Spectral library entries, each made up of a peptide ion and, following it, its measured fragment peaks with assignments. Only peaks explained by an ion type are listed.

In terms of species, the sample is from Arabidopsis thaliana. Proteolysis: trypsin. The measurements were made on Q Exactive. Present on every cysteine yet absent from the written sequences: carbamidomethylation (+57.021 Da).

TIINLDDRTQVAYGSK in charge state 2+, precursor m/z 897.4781
129.103  19 (y(1)-H2O)
136.076  10 (Imm-Y)
147.113  23 (y(1))
187.145  100 (a(2))
215.140  68 (b(2))
216.137  8 (y(2)-H2O)
228.134  19 (int IN)
234.146  30 (y(2))
291.167  65 (y(3))
328.224  7 (b(3))
454.233  54 (y(4))
525.270  39 (y(5))
585.815  6 (b(10)²⁺)
624.333  9 (y(6))
733.867  10 (y(13)²⁺)
790.413  36 (y(14)²⁺)
888.469  8 (prec-H2O²⁺)
888.970  22 (prec-NH3²⁺)
1009.543  21 (y(9))
1124.565  11 (y(10))
1170.601  11 (b(10))
1239.594  10 (y(11))
1269.680  28 (b(11))
1340.712  32 (b(12))
1352.683  9 (y(12))
1466.720  34 (y(13))
1475.792  10 (a(13))
1503.777  28 (b(13))
1560.827  17 (b(14))
1579.797  18 (y(14))
Confidence: 0.99

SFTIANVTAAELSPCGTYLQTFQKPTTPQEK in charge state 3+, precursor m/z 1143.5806
120.081  25 (Imm-F)
129.103  25 (y(1)-H2O)
136.076  13 (Imm-Y)
147.114  12 (y(1))
207.115  13 (a(2))
235.109  22 (b(2))
318.147  55 (b(3)-H2O)
336.157  29 (b(3))
355.161  26 (int PQE)
431.232  14 (b(4)-H2O)
501.271  73 (y(4))
733.388  11 (b(7))
782.402  10 (y(7)-H2O)
800.418  100 (y(7))
928.502  36 (y(8))
1054.012  11 (y(18)-NH3²⁺)
1062.535  73 (y(18)²⁺)
1106.032  34 (y(19)²⁺)
1162.585  11 (y(20)²⁺)
1203.623  24 (y(10))
1227.103  11 (y(21)²⁺)
1262.617  23 (y(22)²⁺)
1304.683  19 (y(11))
1348.670  31 (y(24)²⁺)
1432.754  10 (y(12))
1456.231  10 (b(27)-NH3²⁺)
1545.807  10 (y(13))
2124.045  35 (y(18))
Confidence: 0.99

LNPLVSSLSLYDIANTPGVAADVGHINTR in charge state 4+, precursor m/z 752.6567
136.076  35 (Imm-Y)
155.082  14 (int PG)
183.113  17 (int SL-H2O)
183.150  15 (int PL-CO)
186.088  5 (int AN)
200.140  4 (a(2))
201.124  21 (int SL)
211.108  11 (b(2)-NH3)
211.145  22 (int PL)
216.098  5 (int NT)
228.136  31 (b(2))
229.119  15 (int DI)
254.151  11 (int PGV)
279.099  5 (int YD)
287.136  5 (int ANT)
297.193  6 (a(3))
310.214  11 (int PLV)
325.189  22 (b(3))
357.180  4 (int VAAD)
390.210  10 (y(3))
392.182  9 (int LYD)
397.247  5 (int PLVS)
410.277  10 (a(4))
424.257  5 (int NPLV)
438.272  10 (b(4))
479.217  4 (int SLYD)
503.296  10 (y(4))
511.252  12 (int PGVAAD)
520.315  10 (b(5)-NH3)
527.278  6 (y(10)²⁺)
537.343  15 (b(5))
605.319  5 (y(12)²⁺)
640.352  11 (y(5))
653.851  100 (y(13)²⁺)
695.370  11 (y(14)-H2O²⁺)
697.379  32 (y(6))
704.370  16 (y(14)²⁺)
787.906  5 (y(16)-H2O²⁺)
788.401  15 (y(16)-NH3²⁺)
796.448  31 (y(7))
911.482  26 (y(8))
982.515  27 (y(9))
983.502  18 (y(19)-H2O²⁺)
1053.550  44 (y(10))
1209.641  18 (y(12))
1306.693  43 (y(13))
Confidence: 0.99